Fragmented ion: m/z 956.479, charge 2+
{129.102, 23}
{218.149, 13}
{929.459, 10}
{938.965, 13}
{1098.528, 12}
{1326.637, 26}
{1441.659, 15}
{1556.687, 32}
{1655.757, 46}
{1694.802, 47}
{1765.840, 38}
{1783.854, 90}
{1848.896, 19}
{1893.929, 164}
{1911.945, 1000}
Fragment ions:
y1-H2O 129.102
y2 218.149
y10 1098.528
y12 1326.637
y13 1441.659
y14 1556.687
y15 1655.757
b15 1694.802
b16 1765.840
y16 1783.854
precursor 1911.945
Ranking:
1) KKVDDDLGTIESLEEAK plus a sodium ion in place of a proton (+21.982 Da), site not determined, probability 0.90
Protein match: Myosin-10 (MYH10, P35580); Residues: 1378-1394; Neutral mass: 1910.943 Da

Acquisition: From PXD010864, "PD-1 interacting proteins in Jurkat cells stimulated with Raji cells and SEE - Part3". Organism of origin: Homo sapiens. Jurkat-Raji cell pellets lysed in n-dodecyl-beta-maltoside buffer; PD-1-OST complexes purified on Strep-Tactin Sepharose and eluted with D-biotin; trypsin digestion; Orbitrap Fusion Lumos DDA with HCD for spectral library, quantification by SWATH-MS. Sample details: strain: Jurkat T cells with Raji B cells; material: cell lysate; extract: Strep-Tactin affinity purification of PD-1 complexes. Protease used: trypsin. Instrument: Orbitrap Fusion Lumos. The peak lists were processed by MaxQuant, which moves fragments of known charge to their 1+ m/z.